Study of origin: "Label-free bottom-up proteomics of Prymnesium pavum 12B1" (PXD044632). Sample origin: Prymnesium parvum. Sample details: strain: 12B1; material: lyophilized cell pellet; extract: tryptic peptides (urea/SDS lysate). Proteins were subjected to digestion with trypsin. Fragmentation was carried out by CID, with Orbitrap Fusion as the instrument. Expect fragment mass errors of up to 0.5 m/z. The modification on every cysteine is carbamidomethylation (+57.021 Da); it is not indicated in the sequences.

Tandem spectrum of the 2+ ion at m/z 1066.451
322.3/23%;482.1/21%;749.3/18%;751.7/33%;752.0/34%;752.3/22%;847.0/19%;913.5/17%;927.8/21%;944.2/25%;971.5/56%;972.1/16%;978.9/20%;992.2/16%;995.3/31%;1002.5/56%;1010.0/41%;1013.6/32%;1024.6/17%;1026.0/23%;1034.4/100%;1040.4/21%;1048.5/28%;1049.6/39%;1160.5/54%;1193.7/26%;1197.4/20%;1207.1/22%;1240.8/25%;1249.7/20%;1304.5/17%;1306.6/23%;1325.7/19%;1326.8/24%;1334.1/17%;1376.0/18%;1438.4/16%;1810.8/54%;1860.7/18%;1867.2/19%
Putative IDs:
- WFVDEEANKGM[Oxidation]ATAEDM[Oxidation]R, probability 0.60
- something unlisted, probability 0.40
Observed mass: 2130.887 Da
Identified fragments:
1810.8 b16
1013.6 y9
1326.8 y12
1306.6 b11-NH3
322.3 y2